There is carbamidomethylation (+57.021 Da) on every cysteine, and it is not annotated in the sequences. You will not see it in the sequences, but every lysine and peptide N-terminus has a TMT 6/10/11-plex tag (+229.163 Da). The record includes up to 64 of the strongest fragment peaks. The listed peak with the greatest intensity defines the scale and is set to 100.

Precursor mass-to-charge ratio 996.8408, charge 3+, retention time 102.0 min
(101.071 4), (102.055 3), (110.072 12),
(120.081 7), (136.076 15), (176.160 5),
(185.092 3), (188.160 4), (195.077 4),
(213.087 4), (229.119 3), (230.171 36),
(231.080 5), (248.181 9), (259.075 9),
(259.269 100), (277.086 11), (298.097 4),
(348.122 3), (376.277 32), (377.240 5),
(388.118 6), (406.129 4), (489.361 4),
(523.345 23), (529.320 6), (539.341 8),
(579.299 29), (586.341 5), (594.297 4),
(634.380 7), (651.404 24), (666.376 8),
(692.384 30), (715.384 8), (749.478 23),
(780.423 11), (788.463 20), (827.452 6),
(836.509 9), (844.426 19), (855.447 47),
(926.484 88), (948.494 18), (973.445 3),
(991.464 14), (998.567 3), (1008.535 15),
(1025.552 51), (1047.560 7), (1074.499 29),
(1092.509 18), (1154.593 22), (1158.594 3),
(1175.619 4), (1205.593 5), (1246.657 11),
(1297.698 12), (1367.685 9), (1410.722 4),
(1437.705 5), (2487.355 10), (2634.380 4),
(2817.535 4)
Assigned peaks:
376.28,y1
523.35,y2
651.40,y3
788.46,y4
948.49,y5
1047.56,y6
1175.62,y7
1246.66,y8
377.24,b1
579.30,b3
692.38,b4
855.45,b5
926.48,b6
1025.55,b7
1154.59,b8
634.38,y3-NH3
1158.59,y7-NH3
1437.71,b11-CH4SO
827.45,a5
229.12,int. DL
259.08,int. EM(+15.99)-H2O
277.09,int. EM(+15.99)
298.10,int. CH
348.12,int. M(+15.99)EA
388.12,int. EM(+15.99)E-H2O
406.13,int. EM(+15.99)E
101.07,imm(Q)
102.06,imm(E)
110.07,imm(H)
120.08,imm(F)
136.08,imm(Y)
230.17,cleaved tag
Putative IDs: {"FSDLYAVEM(+15.99)EAAAVAQVCHQFK": "secure, 99%"}
PTMs: oxidation on M9
Elemental formula: C128[13C]8H208N30[15N]2O39S2
Theoretical neutral mass: 2987.4927 Da
Intensity explained: 60%
Cleavages seen: 15 of 21
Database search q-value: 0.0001
Stretches of unproven order: S2-D3, M9-V14

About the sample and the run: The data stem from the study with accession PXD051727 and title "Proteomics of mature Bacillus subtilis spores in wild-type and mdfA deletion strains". The sample material stems from Bacillus subtilis PY79. Recorded for this sample: strain: PY79; material: mature spores; extract: high pH reversed-phase peptide fraction; fraction: 5. The proteins were cleaved with trypsin. Instrument: Orbitrap Fusion.